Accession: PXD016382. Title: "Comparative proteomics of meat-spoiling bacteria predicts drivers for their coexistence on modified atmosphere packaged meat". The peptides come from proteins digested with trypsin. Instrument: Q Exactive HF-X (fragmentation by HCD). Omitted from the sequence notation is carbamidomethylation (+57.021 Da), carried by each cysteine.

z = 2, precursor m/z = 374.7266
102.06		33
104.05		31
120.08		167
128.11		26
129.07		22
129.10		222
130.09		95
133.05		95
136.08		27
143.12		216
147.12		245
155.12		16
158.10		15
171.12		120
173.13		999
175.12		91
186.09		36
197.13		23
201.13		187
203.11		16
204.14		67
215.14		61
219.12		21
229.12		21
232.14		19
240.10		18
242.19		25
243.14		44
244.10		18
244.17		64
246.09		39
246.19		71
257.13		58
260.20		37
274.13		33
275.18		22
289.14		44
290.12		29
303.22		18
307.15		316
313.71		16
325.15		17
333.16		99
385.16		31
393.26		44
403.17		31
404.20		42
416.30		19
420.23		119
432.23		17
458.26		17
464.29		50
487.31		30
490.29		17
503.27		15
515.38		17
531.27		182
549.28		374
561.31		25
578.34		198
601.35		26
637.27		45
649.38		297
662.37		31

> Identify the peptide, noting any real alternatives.
VANAFVK, near certain, 99%

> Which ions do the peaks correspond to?
ion	m/z
imm(F)	120.08
y_1-H2O	129.10
y_1-NH3	130.09
a_2	143.12
y_1	147.12
b_2	171.12
y_2	246.19
int ANA	257.13
int NAF	333.16
y_3	393.26
int ANAF	404.20
int NAFV	432.23
y_4	464.29
b_5	503.27
y_5-NH3	561.31
y_5	578.34
y_6	649.38

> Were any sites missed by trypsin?
Count: 0.